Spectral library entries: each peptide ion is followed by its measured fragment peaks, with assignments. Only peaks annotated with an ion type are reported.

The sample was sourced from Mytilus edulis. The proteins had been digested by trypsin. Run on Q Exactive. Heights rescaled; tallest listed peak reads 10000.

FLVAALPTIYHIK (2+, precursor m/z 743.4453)
110.071(1536) = H immonium
120.081(8877) = F immonium
129.102(1897) = y1-H2O
130.086(652) = y1-NH3
136.075(3547) = Y immonium
143.117(956) = int VA-CO
147.113(1273) = y1
171.112(2496) = int VA
185.164(594) = int LV-CO
213.159(634) = int LV
223.155(966) = int HI-CO
233.164(8789) = a2
242.149(2681) = int VAA
251.149(1365) = int HI
256.165(872) = int AAL
260.196(643) = y2
261.159(8818) = b2
284.197(1006) = int LVA
294.180(989) = int LPT-H2O
301.129(1302) = int YH
312.191(724) = int LPT
355.235(1060) = int LVAA
360.227(2013) = b3
397.254(2820) = y3
414.213(1409) = int IYH
431.264(1098) = b4
436.253(1116) = y7²⁺
474.307(754) = a5
502.303(1248) = b5
560.318(2502) = y4
612.313(3188) = int PTIYH
673.407(869) = y5
725.396(2986) = int PTIYHI
871.502(10000) = y7
984.585(2239) = y8
1055.622(2649) = y9
1126.656(3313) = y10
1225.730(1769) = y11
Posterior probability: 0.99

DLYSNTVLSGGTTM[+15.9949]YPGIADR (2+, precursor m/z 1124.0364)
175.118(2357) = y1
201.123(1736) = a2
229.119(1592) = b2
361.182(1086) = y3
392.183(968) = b3
628.339(10000) = y6
676.295(1479) = b6-H2O
791.402(1602) = y7
874.434(1527) = y8-CH4SO
1133.555(1589) = y11-CH4SO
1190.575(2150) = b12-H2O
1197.542(1628) = y11
1254.564(4053) = y12
1341.615(4543) = y13
1342.617(6206) = y13 13C
1454.697(5967) = y14
1455.692(6553) = y14 13C
Posterior probability: 0.99

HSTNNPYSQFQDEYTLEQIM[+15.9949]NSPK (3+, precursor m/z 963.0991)
216.097(1193) = int TN
244.164(2964) = y2
276.134(1047) = int QF
313.185(3167) = y3-H2O
331.196(2065) = y3
428.212(2181) = y4-NH3
445.240(1992) = y4
528.275(2661) = y5-CH4SO
537.205(1924) = b5-NH3
554.230(10000) = b5
592.271(4302) = y5
705.350(5186) = y6
797.321(2566) = b7-NH3
814.345(4751) = b7
833.415(4004) = y7
883.372(1844) = b8-H2O
898.463(3010) = y8-CH4SO
901.365(2389) = b8
945.418(1914) = y8-NH3
1012.409(1120) = b9-NH3
1029.438(3889) = b9
1075.545(2734) = y9
1112.593(2458) = y10-CH4SO
1304.558(2888) = b11
1339.648(5024) = y11
1548.626(2598) = b13
Posterior probability: 0.99

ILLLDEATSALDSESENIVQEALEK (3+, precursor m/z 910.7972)
199.071(1151) = int SE-H2O
199.180(3794) = a2
217.082(2200) = int SE
227.175(6206) = b2
228.134(1837) = int NI
229.118(1011) = int LD
258.145(1483) = y2-H2O
276.154(1552) = y2
316.113(1063) = int DEA
329.146(1110) = int QEA
331.125(1013) = int SEN
340.259(3176) = b3
342.203(1014) = int LLD
389.239(2119) = y3
429.199(950) = int LDEA
460.276(3171) = y4
589.319(3557) = y5
699.362(921) = y6-H2O
700.354(2000) = y6-NH3
717.378(4746) = y6
768.450(1547) = b7
816.446(10000) = y7
929.531(2104) = y8
938.518(1283) = b9-H2O
1009.559(2118) = b10-H2O
1027.568(1429) = b10
1043.574(3826) = y9
1172.618(1528) = y10
1259.650(4014) = y11
1475.727(1317) = y13
1590.763(1759) = y14
Posterior probability: 0.90